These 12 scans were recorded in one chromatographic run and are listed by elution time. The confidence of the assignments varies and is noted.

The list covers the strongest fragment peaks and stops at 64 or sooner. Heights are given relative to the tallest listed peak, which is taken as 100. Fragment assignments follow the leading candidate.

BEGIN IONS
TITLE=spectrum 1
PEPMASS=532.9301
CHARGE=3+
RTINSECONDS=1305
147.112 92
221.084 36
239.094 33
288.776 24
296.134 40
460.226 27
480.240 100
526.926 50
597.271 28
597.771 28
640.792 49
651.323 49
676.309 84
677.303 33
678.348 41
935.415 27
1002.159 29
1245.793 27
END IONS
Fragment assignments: 147.112 -> y1 +K, 678.348 -> y6, 651.323 -> y11²⁺, 480.240 -> y12³⁺ +H, 296.134 -> b3 +SAH, 460.226 -> b8²⁺, 640.792 -> b11²⁺ +TME, 676.309 -> b12²⁺ +A, 526.926 -> precursor-H2O³⁺
ID: SAHKQETHTMEAVK
Certainty: 90%
Modified residues: none | Theoretical neutral mass: 1595.7726 Da | Precursor mass error: -2.6 ppm | Order not shown by the fragments: S1-A2, K4-H8, T9-E11

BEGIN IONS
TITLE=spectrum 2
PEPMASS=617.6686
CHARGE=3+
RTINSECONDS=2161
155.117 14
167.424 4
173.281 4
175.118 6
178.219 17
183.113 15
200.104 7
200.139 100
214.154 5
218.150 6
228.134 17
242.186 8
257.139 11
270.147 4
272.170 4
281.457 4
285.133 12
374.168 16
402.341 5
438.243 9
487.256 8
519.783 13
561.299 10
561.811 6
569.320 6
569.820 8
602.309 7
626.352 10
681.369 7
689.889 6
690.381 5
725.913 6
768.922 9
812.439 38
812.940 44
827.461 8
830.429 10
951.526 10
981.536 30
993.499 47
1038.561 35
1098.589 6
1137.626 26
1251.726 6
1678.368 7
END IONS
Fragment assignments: 218.150 -> y2 +AK, 602.309 -> y6, 827.461 -> y8 +PK, 981.536 -> y10 +PG, 1038.561 -> y11 +G, 519.783 -> y11²⁺, 1137.626 -> y12 +V, 569.320 -> y12²⁺, 689.889 -> y14²⁺ +QI, 768.922 -> y16²⁺ +SA, 812.439 -> y17²⁺ +S, 228.134 -> b2 +NI, 487.256 -> y5-H2O, 681.369 -> y14-NH3²⁺, 200.139 -> a2, 200.104 -> int AQ, 374.168 -> int SSAQ, 569.820 -> y12²⁺ 13C, 812.940 -> y17²⁺ 13C
ID: NISSAQIVGPGPKPEASAK
Certainty: 99%
Modified residues: none | Theoretical neutral mass: 1849.9898 Da | Precursor mass error: -3.1 ppm | Order not shown by the fragments: N1-I2, S4-A5, Q6-I7, P10-G11, P12-K13, P14-S17, A18-K19

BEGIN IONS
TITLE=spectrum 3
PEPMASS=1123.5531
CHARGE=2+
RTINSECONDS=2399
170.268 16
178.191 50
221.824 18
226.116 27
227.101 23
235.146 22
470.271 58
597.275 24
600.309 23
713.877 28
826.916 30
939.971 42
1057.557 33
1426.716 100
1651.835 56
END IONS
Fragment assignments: 470.271 -> y4, 1057.557 -> y10, 1426.716 -> y14, 713.877 -> y14²⁺, 1651.835 -> y16 +PQ, 226.116 -> int PQ, 227.101 -> int PE
ID: EAPAPEPQPGSQAQTSSLPPTR
Certainty: 60%

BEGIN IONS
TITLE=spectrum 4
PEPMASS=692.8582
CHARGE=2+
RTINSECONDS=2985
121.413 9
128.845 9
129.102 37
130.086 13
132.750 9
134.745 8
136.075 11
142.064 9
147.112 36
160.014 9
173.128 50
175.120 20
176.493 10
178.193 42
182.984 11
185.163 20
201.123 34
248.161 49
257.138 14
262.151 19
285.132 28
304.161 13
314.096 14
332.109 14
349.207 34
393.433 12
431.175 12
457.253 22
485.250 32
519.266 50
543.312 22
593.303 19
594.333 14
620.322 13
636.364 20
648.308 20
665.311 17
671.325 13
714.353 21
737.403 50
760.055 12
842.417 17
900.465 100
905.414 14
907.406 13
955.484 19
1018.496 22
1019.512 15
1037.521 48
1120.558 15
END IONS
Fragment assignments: 147.112 -> y1 +K, 248.161 -> y2 +T, 349.207 -> y3 +T, 737.403 -> y7, 900.465 -> y8 +Y, 1037.521 -> y9 +H, 519.266 -> y9²⁺, 201.123 -> b2 +SL, 485.250 -> b4 +FH, 648.308 -> b5 +Y, 129.102 -> y1-H2O, 130.086 -> y1-NH3, 1019.512 -> y9-H2O, 905.414 -> b8-H2O, 1018.496 -> b9-H2O, 173.128 -> a2, 457.253 -> a4, 620.322 -> a5, 257.138 -> int FH-CO, 285.132 -> int FH, 136.075 -> imm(Y)
ID: SLFHYTSSITTK
Certainty: 99%
Modified residues: none | Theoretical neutral mass: 1383.7034 Da | Precursor mass error: -1.1 ppm | Order not shown by the fragments: S1-L2, T6-I9

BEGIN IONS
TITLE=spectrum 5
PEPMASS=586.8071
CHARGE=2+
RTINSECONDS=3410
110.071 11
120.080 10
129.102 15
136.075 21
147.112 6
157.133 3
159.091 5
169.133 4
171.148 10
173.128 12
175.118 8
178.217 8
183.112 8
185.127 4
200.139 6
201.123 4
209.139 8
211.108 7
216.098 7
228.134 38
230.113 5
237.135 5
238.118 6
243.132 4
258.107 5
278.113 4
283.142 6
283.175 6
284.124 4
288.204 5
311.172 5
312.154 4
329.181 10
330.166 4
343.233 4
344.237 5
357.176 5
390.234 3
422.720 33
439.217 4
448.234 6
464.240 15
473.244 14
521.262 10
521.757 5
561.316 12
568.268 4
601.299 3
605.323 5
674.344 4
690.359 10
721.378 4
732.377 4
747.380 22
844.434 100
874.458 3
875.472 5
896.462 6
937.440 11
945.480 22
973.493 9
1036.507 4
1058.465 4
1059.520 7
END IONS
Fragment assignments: 175.118 -> y1 +R, 288.204 -> y2 +I, 448.234 -> y3 +C[+57.0215], 561.316 -> y4 +L, 690.359 -> y5 +E, 747.380 -> y6 +G, 844.434 -> y7 +P, 422.720 -> y7²⁺, 945.480 -> y8 +T, 473.244 -> y8²⁺, 1059.520 -> y9 +N, 228.134 -> b2 +LN, 329.181 -> b3 +T, 464.240 -> y8-H2O²⁺, 521.262 -> y9-H2O²⁺, 521.757 -> y9-NH3²⁺, 211.108 -> b2-NH3, 311.172 -> b3-H2O, 312.154 -> b3-NH3, 200.139 -> a2, 216.098 -> int NT, 243.132 -> int EL, 284.124 -> int PGE
ID: LNTPGELC[+57.0215]IR
Certainty: 99%
Modified residues: carbamidomethylation on C8 | Theoretical neutral mass: 1171.6019 Da | Precursor mass error: -2.0 ppm | Order not shown by the fragments: none

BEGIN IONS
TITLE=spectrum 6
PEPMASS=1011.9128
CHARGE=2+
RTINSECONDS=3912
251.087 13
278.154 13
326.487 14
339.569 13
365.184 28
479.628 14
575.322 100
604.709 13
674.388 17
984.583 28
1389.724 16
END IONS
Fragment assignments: 278.154 -> y2 +MK, 365.184 -> y3 +S, 575.322 -> y5 +PI, 674.388 -> y6 +V
ID: WDSDNDEENEDVPISMK
Certainty: 90%
Modified residues: none | Theoretical neutral mass: 2021.8160 Da | Precursor mass error: -2.5 ppm | Order not shown by the fragments: W1-D11, P13-I14, M16-K17

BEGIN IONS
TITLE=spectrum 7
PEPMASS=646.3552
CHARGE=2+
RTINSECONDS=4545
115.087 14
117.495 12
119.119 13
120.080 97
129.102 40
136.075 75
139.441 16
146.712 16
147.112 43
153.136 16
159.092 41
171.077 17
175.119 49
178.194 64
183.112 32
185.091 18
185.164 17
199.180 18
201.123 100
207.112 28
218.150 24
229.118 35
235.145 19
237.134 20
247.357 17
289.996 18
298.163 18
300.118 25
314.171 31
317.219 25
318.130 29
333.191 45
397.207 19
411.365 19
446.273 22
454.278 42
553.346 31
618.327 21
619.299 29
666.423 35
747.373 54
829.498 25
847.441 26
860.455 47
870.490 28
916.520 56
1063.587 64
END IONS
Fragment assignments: 147.112 -> y1 +K, 218.150 -> y2 +A, 317.219 -> y3 +V, 454.278 -> y4 +H, 553.346 -> y5 +V, 666.423 -> y6 +L, 829.498 -> y7 +Y, 916.520 -> y8 +S, 1063.587 -> y9 +F, 229.118 -> b2 +EV, 129.102 -> y1-H2O, 201.123 -> a2, 237.134 -> int VH, 120.080 -> imm(F), 136.075 -> imm(Y)
ID: EVFSYLVHVAK
Certainty: 99%
Modified residues: none | Theoretical neutral mass: 1290.6972 Da | Precursor mass error: -1.1 ppm | Order not shown by the fragments: E1-V2

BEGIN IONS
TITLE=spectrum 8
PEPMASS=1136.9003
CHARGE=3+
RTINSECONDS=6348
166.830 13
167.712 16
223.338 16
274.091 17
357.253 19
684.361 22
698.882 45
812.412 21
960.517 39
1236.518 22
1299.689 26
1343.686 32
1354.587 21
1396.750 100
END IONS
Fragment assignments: 357.253 -> y3 +PLK, 960.517 -> y9, 1299.689 -> y12 +PEL, 1396.750 -> y13 +P, 698.882 -> y13²⁺, 1343.686 -> b12
ID: QRQEGIVSNSIMYFTEEPPELPANSPHPLK
Certainty: 60%

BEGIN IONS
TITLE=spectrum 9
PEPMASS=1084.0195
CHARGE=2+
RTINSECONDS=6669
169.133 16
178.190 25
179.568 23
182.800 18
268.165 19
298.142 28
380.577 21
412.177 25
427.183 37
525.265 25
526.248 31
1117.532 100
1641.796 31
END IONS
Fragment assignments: 1117.532 -> y9, 1641.796 -> y14, 268.165 -> b3 +VPA, 526.248 -> b5 +EE, 169.133 -> a2, 298.142 -> int PAE, 427.183 -> int PAEE, 525.265 -> int PANEL
ID: VPAEEPANELPMNEIEAWK
Certainty: 60%

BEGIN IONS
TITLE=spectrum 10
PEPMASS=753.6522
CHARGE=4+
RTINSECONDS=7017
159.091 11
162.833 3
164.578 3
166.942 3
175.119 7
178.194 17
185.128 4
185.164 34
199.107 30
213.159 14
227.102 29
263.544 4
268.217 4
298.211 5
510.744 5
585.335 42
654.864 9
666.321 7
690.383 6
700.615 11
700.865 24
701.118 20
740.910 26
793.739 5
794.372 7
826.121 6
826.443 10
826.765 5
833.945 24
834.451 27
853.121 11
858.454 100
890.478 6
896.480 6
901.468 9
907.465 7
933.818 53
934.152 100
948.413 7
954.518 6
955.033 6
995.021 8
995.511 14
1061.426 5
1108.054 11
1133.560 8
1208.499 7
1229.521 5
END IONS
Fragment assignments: 175.119 -> y1 +R, 585.335 -> y5, 654.864 -> y11²⁺, 690.383 -> y12²⁺ +A, 740.910 -> y13²⁺ +T, 833.945 -> y14²⁺ +W, 890.478 -> y15²⁺ +L, 954.518 -> y16²⁺ +Q, 793.739 -> y20³⁺, 858.454 -> y22³⁺ +PP, 901.468 -> y23³⁺ +E, 933.818 -> y24³⁺ +P, 700.615 -> y24⁴⁺, 213.159 -> b2 +VL, 185.164 -> a2, 185.128 -> int AL, 199.107 -> int PE-CO, 227.102 -> int PE, 666.321 -> int PPRAED, 159.091 -> imm(W), 700.865 -> y24⁴⁺ 13C, 701.118 -> y24⁴⁺ 13C2, 834.451 -> y14²⁺ 13C, 934.152 -> y24³⁺ 13C
ID: VLPEPPRAEDQLWTAPELLRDPALER
Certainty: 90%
Modified residues: none | Theoretical neutral mass: 3010.5876 Da | Precursor mass error: -2.6 ppm | Order not shown by the fragments: V1-L2, R7-D10, P16-D21, P22-E25

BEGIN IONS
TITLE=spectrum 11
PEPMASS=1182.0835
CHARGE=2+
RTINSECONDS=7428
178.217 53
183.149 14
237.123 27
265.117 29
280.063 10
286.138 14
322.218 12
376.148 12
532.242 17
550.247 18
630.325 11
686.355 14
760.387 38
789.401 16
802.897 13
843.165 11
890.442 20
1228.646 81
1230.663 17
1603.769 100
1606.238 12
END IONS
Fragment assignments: 789.401 -> y7, 890.442 -> y8 +T, 1228.646 -> y11 +PQI, 1603.769 -> y14 +PYD, 265.117 -> b2 +TY, 550.247 -> b5 +LGD, 760.387 -> b7 +PI, 532.242 -> b5-H2O, 237.123 -> a2, 286.138 -> int LGD, 376.148 -> int PYD
ID: TYLGDPIPYDPQITAEELAEK
Certainty: 90%
Modified residues: none | Theoretical neutral mass: 2362.1580 Da | Precursor mass error: -2.4 ppm | Order not shown by the fragments: T1-Y2, L3-D5, P6-I7, P8-D10, P11-I13, A15-K21

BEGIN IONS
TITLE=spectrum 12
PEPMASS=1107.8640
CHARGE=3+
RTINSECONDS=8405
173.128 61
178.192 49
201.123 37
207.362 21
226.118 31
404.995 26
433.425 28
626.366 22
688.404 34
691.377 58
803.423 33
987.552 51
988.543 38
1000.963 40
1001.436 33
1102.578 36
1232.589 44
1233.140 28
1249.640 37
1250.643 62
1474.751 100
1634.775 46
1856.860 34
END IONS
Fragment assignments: 688.404 -> y6, 803.423 -> y7 +D, 987.552 -> y9 +AI, 1102.578 -> y10 +D, 1249.640 -> y11 +F, 1474.751 -> y13 +PQ, 1634.775 -> y14 +C[+57.0215], 1232.589 -> y21²⁺, 201.123 -> b2 +SI, 173.128 -> a2, 226.118 -> int PQ
ID: SILTNISEVHQNMGYC[+57.0215]PQFDAIDELLTGR
Certainty: 90%
Modified residues: carbamidomethylation on C16 | Theoretical neutral mass: 3320.5806 Da | Precursor mass error: -3.1 ppm | Order not shown by the fragments: S1-I2, L3-E8, V9-Y15, P17-Q18, A21-I22, E24-R29

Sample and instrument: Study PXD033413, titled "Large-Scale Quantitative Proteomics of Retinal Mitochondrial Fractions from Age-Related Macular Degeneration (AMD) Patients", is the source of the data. The sample material stems from Homo sapiens. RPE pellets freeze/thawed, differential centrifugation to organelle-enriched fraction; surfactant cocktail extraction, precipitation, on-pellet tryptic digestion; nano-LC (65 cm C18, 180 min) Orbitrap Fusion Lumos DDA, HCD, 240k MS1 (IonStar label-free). The sample: material: retinal pigment epithelium, organelle-enriched fraction; clinical group: early AMD (Minnesota Grading System stage 2). Enzyme used for proteolysis: trypsin. Data were collected on Orbitrap Fusion Lumos.